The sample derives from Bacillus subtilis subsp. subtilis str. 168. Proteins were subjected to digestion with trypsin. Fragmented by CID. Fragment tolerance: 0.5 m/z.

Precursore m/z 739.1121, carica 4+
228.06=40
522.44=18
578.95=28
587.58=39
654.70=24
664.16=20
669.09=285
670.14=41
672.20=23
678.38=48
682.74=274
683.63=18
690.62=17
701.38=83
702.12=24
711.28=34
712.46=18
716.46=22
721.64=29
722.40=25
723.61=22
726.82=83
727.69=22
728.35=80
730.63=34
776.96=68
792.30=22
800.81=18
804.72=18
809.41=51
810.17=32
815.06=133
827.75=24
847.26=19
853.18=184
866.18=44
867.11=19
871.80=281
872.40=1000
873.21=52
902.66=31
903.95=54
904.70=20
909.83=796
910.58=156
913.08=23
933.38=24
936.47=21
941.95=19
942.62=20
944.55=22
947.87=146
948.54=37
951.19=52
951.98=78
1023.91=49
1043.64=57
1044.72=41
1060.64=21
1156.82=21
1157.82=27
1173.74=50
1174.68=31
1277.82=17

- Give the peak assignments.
  228.06: b2+, 669.09: y11++, 701.38: y17+++, 726.82: y12++, 809.41: b14++, 815.06: y20+++, 853.18: y21+++ or b8+, 871.80: y22+++, 902.66: y8+, 909.83: y23+++, 947.87: y24+++, 1173.74: y10+, 1174.68: y10+ M+1

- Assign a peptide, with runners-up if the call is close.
  LNIGNNNLSNYERDYRDPDTDTLLK
Confidence in the match: confident, 99%

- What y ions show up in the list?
  y8, y10, y11, y12, y17, y20, y22, y23 and y24.

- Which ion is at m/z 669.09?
  That's y11++ at m/z 669.09, in other words the last 11 residues (YRDPDTDTLLK), charge 2+.

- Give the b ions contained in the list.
  b2 and b14.

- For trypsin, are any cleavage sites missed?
  After R13 and R16; 2 in total.